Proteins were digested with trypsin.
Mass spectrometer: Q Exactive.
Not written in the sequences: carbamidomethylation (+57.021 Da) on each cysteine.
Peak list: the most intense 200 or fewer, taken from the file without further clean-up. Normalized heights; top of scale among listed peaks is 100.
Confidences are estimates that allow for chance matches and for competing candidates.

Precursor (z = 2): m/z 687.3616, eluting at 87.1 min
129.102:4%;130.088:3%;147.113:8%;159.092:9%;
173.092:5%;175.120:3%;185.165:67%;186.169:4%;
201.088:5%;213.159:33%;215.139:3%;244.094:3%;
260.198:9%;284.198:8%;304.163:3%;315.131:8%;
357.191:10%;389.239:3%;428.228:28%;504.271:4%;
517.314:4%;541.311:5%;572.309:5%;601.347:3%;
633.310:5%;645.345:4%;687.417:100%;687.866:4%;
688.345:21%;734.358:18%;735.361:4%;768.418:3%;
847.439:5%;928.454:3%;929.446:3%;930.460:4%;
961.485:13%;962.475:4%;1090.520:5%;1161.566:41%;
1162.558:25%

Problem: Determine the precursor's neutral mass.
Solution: With 1.00728 as the proton mass, (m/z − 1.00728) × 2 = 1372.709 Da.

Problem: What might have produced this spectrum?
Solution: VIAENLSEEEIK
Confidence: almost certain, 99%

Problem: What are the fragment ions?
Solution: y1 +K = 147.113, y2 +I = 260.198, y3 +E = 389.239, y6 +SEE = 734.358, y7 +L = 847.439, y8 +N = 961.485, y9 +E = 1090.520, y10 +A = 1161.566, b2 +VI = 213.159, b3 +A = 284.198, y1-18 = 129.102, y1-17 = 130.088, a2 = 185.165, int AE-28 = 173.092, int AE = 201.088, int EN = 244.094, int AEN = 315.131, a2 13C = 186.169, y6 13C = 735.361

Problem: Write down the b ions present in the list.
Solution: b2 and b3.